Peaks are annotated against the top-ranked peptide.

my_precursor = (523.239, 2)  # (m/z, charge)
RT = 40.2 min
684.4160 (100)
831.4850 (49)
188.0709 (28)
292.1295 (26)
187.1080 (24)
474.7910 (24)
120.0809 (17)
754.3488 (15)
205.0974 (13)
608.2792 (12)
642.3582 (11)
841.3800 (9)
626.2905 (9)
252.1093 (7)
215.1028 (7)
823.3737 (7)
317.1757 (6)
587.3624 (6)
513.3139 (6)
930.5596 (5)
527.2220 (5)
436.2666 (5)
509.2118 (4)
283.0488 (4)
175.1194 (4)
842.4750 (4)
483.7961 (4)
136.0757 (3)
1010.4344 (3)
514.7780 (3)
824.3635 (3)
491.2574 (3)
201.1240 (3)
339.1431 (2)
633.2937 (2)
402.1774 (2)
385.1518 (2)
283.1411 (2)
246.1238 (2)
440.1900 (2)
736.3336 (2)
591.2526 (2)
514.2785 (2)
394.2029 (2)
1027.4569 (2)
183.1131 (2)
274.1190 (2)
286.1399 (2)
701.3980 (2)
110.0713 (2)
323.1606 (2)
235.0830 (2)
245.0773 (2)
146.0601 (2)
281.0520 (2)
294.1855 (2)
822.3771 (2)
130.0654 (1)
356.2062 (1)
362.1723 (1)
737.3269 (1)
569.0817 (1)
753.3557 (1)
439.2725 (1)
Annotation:
| m/z | ion |
|---|---|
| 205.0974 | y1+ +W |
| 292.1295 | y2+ +S |
| 252.1093 | b2+ +NH |
| 339.1431 | b3+ +S |
| 440.1900 | b4+ +T |
| 527.2220 | b5+ +S |
| 626.2905 | b6+ +V |
| 754.3488 | b7+ +Q |
| 841.3800 | b8+ +S |
| 274.1190 | y2-H2O+ |
| 402.1774 | y3-H2O+ |
| 235.0830 | b2-NH3+ |
| 509.2118 | b5-H2O+ |
| 608.2792 | b6-H2O+ |
| 736.3336 | b7-H2O+ |
| 737.3269 | b7-NH3+ |
| 823.3737 | b8-H2O+ |
| 110.0713 | imm H |
ID: NHSTSVQSW - 0.99
Mods: none
Chemical formula: C44H64N14O16
Monoisotopic mass: 1044.4625 Da
Cleavages seen: 7 of 8
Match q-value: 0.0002
Protein match: Spatacsin (SPG11, Q96JI7)
Neutral mass: 1044.463 Da
Likely co-fragmented peptide: DVFPGQVKR (2+, m/z 523.29): y1+ 175.1194, b2+ 215.1028, b3+ 362.1723, y5+ 587.3624, y6+ 684.4160, y7+ 831.4850, y8+ 930.5596

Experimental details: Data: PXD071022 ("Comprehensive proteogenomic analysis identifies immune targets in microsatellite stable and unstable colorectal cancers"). Organism: Homo sapiens. Experimental condition: material: primary tumor tissue (colon); clinical group: colorectal adenocarcinoma; extract: HLA class I peptides (W6/32 immunoprecipitation). The peptides were measured without protease digestion. The peptides were measured on Orbitrap Ascend.